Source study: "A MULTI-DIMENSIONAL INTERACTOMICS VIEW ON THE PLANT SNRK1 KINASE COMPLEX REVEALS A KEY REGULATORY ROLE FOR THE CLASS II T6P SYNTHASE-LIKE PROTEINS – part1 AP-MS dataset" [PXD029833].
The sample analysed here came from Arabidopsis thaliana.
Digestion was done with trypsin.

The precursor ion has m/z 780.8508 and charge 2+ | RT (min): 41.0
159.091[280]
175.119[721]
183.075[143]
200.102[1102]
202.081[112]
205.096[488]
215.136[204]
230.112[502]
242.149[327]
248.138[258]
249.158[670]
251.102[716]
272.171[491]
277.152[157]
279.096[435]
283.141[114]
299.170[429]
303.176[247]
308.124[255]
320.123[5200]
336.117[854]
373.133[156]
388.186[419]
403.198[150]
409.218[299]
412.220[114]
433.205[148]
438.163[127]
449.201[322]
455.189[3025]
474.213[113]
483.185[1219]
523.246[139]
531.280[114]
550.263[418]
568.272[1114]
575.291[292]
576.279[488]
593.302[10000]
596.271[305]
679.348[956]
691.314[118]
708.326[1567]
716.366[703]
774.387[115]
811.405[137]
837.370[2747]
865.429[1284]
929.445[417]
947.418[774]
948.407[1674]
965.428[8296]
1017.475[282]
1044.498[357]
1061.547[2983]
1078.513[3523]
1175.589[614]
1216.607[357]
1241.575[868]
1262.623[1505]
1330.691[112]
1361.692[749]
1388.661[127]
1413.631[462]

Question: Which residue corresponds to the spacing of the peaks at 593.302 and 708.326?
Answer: The gap comes to 115.024. The residue that fits is aspartate (D), residue mass 115.027.

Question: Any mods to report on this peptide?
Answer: No modification to report.

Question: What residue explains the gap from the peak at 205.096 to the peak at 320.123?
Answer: The gap comes to 115.027. The residue that fits is aspartate (D), residue mass 115.027.

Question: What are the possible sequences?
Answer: FGDYIQEDPSSFR, very strong

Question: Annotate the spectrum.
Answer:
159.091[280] [n/a]
175.119[721] [y1]
183.075[143] [n/a]
200.102[1102] [n/a]
202.081[112] [n/a]
205.096[488] [b2]
215.136[204] [n/a]
230.112[502] [n/a]
242.149[327] [int IQ]
248.138[258] [n/a]
249.158[670] [int YI-28]
251.102[716] [int DY-28]
272.171[491] [n/a]
277.152[157] [int YI]
279.096[435] [int DY]
283.141[114] [n/a]
299.170[429] [n/a]
303.176[247] [n/a]
308.124[255] [n/a]
320.123[5200] [b3]
336.117[854] [int GDY]
373.133[156] [int QED]
388.186[419] [n/a]
403.198[150] [n/a]
409.218[299] [y3]
412.220[114] [n/a]
433.205[148] [n/a]
438.163[127] [n/a]
449.201[322] [int GDYI]
455.189[3025] [a4]
474.213[113] [y8-18^2+]
483.185[1219] [b4]
523.246[139] [n/a]
531.280[114] [n/a]
550.263[418] [n/a]
568.272[1114] [a5]
575.291[292] [y5-18]
576.279[488] [y5-17]
593.302[10000] [y5]
596.271[305] [b5]
679.348[956] [n/a]
691.314[118] [n/a]
708.326[1567] [y6]
716.366[703] [n/a]
774.387[115] [n/a]
811.405[137] [n/a]
837.370[2747] [y7]
865.429[1284] [n/a]
929.445[417] [n/a]
947.418[774] [y8-18]
948.407[1674] [y8-17]
965.428[8296] [y8]
1017.475[282] [n/a]
1044.498[357] [n/a]
1061.547[2983] [n/a]
1078.513[3523] [y9]
1175.589[614] [n/a]
1216.607[357] [n/a]
1241.575[868] [y10]
1262.623[1505] [n/a]
1330.691[112] [n/a]
1361.692[749] [n/a]
1388.661[127] [n/a]
1413.631[462] [y12]

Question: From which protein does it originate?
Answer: Protein transport protein SEC23 G (SEC23G, Q84WI4), residues 591 to 603 (not unique: other genes encoding it, 4).